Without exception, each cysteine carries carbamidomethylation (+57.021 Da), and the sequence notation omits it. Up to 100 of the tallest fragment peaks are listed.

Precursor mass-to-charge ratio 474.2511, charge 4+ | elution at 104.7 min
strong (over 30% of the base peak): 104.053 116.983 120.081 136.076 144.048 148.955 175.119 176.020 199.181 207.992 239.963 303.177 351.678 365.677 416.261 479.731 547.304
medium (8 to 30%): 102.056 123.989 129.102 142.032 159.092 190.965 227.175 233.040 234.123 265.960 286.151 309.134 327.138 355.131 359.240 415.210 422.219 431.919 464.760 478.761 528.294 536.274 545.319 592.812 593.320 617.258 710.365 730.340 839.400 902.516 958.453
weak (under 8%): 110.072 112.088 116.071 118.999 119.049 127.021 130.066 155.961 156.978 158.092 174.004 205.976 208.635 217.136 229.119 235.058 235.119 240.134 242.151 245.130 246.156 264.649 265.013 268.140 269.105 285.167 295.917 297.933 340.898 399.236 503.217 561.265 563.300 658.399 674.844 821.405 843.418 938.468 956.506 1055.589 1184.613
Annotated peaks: {"102.056": "immonium E", "104.053": "immonium M", "110.072": "immonium H", "112.088": "immonium R-17", "136.076": "immonium Y", "158.092": "y1-17", "175.119": "y1", "199.181": "a2", "208.635": "y3^2+", "227.175": "b2", "285.167": "y2-18", "286.151": "y2-17", "303.177": "y2", "399.236": "y3-17", "416.261": "y3", "422.219": "b7^2+", "478.761": "b8^2+", "503.217": "int PHMH", "528.294": "b9^2+", "547.304": "y4", "592.812": "b10^2+", "593.320": "b10^2+ M+1", "617.258": "int PHMHN", "710.365": "y5", "730.340": "int PHMHNI", "821.405": "y6-18", "839.400": "y6", "843.418": "b7", "938.468": "y7", "956.506": "b8", "1055.589": "b9", "1184.613": "b10"}
First choice: LLPHMHNIVEYMLQR - high
PTMs: none; Chemical formula: C85H136N24O21S2; Calculated mass: 1892.9753 Da; Mass error: -0.0 ppm; Share of listed intensity explained: 42%; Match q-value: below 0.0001

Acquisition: Material from Homo sapiens was analysed. Digestion protease: trypsin. Instrument: Q Exactive.